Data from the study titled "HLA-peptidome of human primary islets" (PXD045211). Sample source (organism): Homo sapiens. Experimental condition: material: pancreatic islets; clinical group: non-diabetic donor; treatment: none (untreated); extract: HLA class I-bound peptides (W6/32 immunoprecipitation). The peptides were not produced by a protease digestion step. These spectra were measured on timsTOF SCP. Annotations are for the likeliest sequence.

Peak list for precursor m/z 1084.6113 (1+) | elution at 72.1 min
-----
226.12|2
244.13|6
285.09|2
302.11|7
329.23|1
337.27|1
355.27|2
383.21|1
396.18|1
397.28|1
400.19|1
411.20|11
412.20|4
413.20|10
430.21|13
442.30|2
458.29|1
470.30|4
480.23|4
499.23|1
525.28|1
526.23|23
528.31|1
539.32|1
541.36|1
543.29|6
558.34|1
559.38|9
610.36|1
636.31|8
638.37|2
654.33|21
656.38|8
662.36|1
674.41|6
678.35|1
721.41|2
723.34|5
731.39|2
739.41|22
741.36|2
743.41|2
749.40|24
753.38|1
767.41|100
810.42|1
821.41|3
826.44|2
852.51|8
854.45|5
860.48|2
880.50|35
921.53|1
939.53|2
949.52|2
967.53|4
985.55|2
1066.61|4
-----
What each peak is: {"y5+": 559.38, "y6+ +D": 674.41, "y7+ +W": 860.48, "b3+ +(pyro)-QIW": 411.20, "b4+ +D": 526.23, "b5+ +K": 654.33, "b6+ +I": 767.41, "b7+ +L": 880.50, "b8+ +S": 967.53, "b5-H2O+": 636.31, "b6-H2O+": 749.40, "b8-H2O+": 949.52, "a3+": 383.21, "a6+": 739.41, "a7+": 852.51, "a8+": 939.53, "DK internal": 244.13, "WD internal": 302.11, "KIL internal": 355.27, "WDK internal": 430.21, "KILS internal": 442.30, "DKIL internal": 470.30, "IWDK internal": 543.29, "b3+ isotope": 412.20}
Proposed peptides: {"(pyro)-QIWDKILSV": "99%"}
Theoretical neutral mass: 1083.5964 Da
Precursor error: +7.0 ppm
Intensity explained: 81%
Stretches of unproven order: Q1-I2